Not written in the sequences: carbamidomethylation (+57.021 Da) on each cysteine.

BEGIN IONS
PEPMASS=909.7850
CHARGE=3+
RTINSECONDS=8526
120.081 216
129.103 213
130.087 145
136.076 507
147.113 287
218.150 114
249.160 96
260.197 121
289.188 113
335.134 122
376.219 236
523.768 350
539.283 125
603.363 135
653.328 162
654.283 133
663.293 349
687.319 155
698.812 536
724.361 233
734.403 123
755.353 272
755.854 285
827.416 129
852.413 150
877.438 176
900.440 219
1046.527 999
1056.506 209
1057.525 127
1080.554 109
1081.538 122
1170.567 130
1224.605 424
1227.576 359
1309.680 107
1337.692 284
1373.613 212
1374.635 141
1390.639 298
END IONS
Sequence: YGRIIMTSSASGIYGNFGQANYSAAK
How sure: fairly high, 90%
Modified residues: none
Precursor error: +7.7 ppm
Intensity explained: 50%
Bond coverage: 14 of 25
Protein: Peroxisomal multifunctional enzyme type 2 (HSD17B4, P51659)
Position in protein: 143-168
Residues the ladder does not order: Y1-I5, T7-A10, S11-G12, G15-N16, F17-Q19
Marked peaks: [(120.08, "imm(F)"), (129.10, "y1-H2O"), (130.09, "y1-NH3"), (136.08, "imm(Y)"), (147.11, "y1"), (218.15, "y2"), (289.19, "y3"), (335.13, "int. YGN"), (376.22, "y4"), (539.28, "y5"), (603.36, "b5"), (653.33, "y6"), (724.36, "y7"), (734.40, "b6"), (1056.51, "y10"), (1080.55, "b10"), (1224.61, "b12"), (1227.58, "y12"), (1337.69, "b13"), (1373.61, "y13-NH3"), (1390.64, "y13")]

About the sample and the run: The sample material stems from Homo sapiens. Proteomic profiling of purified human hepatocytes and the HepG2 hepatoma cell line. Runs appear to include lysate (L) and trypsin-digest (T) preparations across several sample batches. Sample details: method: Q Exactive, LC-MS/MS. Digested with trypsin. The experiment used HCD for fragmentation.